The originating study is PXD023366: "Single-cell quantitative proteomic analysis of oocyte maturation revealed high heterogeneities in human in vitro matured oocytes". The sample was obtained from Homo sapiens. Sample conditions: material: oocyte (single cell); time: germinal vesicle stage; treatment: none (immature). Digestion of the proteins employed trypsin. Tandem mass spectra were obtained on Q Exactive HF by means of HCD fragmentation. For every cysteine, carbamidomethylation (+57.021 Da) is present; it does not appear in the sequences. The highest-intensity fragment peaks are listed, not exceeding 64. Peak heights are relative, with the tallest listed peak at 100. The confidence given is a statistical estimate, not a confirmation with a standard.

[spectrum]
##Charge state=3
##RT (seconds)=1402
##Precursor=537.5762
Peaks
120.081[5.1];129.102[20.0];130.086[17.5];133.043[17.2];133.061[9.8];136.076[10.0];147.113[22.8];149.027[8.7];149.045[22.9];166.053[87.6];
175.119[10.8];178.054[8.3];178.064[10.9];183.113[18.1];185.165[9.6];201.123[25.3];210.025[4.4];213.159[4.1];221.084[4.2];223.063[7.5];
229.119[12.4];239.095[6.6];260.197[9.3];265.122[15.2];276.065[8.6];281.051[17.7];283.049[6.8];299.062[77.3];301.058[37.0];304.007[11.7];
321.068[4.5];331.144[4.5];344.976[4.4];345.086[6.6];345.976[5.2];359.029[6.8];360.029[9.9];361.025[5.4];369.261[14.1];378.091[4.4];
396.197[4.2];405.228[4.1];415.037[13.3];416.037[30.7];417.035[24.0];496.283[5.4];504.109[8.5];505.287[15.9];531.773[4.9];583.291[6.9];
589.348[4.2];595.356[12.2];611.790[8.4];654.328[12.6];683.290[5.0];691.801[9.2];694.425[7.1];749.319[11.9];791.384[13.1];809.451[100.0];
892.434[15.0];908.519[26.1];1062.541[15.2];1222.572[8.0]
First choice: LDCCGLTHACYLK 99%
Monoisotopic mass: 1609.7051 Da
Share of listed intensity explained: 27%
Protein match: NACHT, LRR and PYD domains-containing protein 5 (NLRP5, P59047)
Protein positions: 873-885
Measured neutral mass: 1609.707 Da
Order not fixed by the main ion series: G5-L6, C10-Y11
Fragment annotation: 129.102 -> y(1)-H2O; 130.086 -> y(1)-NH3; 133.043 -> imm(C(cam)); 136.076 -> imm(Y); 147.113 -> y(1); 201.123 -> a(2); 229.119 -> b(2); 260.197 -> y(2); 331.144 -> int(CGL); 378.091 -> int(CCG); 396.197 -> y(6)²⁺; 531.773 -> y(9)²⁺; 583.291 -> y(4); 611.790 -> y(10)²⁺; 654.328 -> y(5); 683.290 -> y(11)-NH3²⁺; 691.801 -> y(11)²⁺; 749.319 -> y(12)²⁺; 791.384 -> y(6); 892.434 -> y(7); 1062.541 -> y(9); 1222.572 -> y(10)